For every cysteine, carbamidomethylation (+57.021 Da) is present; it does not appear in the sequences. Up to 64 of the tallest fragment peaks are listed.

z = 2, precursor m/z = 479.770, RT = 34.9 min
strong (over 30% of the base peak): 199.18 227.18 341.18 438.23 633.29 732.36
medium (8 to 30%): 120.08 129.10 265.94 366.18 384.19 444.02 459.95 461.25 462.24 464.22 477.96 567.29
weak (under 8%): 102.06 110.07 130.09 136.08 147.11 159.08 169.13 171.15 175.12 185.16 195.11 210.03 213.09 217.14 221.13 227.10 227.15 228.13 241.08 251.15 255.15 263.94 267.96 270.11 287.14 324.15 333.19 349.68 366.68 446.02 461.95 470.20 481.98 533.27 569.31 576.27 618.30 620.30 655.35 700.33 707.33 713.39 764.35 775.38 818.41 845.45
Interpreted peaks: y_1 +R 175.12, y_4 +AQS 461.25, y_5 +D 576.27, y_6 +G 633.29, y_7 +V 732.36, y_7++ 366.68, y_8 +I 845.45, b_2 +LI 227.18, a_2 199.18, int. AQS 287.14
Peptide call: LIVGDAQSR
Confidence in the match: 0.99
Monoisotopic mass: 957.5243 Da; Matched intensity: 43%; Backbone bonds with an ion: 6 of 8; Observed mass: 957.525 Da; Cleavage: one end was not made by the enzyme; Residues the ladder does not order: A6-S8

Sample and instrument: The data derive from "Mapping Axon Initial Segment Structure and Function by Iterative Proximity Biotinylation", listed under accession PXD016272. Organism(s): Rattus norvegicus. Sample details: strain: Sprague-Dawley; material: primary hippocampal neurons; extract: streptavidin pull-down of biotinylated proteins. Digest: trypsin. The spectra were recorded with HCD fragmentation.